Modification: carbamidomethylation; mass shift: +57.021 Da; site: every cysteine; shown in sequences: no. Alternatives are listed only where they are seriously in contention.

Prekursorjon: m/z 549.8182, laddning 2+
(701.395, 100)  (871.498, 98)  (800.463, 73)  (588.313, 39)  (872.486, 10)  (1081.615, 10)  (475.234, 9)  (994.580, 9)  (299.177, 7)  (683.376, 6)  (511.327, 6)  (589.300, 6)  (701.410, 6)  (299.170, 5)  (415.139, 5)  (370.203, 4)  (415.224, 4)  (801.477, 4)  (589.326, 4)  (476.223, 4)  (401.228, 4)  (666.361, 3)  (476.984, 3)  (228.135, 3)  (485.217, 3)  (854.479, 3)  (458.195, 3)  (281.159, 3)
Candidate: NLAVLLDANR, probability 99%
Calculated mass: 1097.6193 Da
Error: +2.3 ppm
Intensity explained: 80%
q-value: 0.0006
Protein: Tail fiber protein (A0A6M4B9N9)
Residues whose order the peaks leave open: N1-L2, D7-R10
Explained peaks: y6 = 701.395; y8 = 871.498; y7 = 800.463; y5 = 588.313; y4 = 475.234; y6-H2O = 683.376; b5 = 511.327; b3 = 299.170; b2 = 228.135; y8-NH3 = 854.479; y4-NH3 = 458.195; b3-H2O = 281.159

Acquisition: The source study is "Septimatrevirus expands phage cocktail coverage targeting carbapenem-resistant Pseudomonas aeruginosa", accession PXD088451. Protease used: trypsin. The mass spectrometer was timsTOF HT.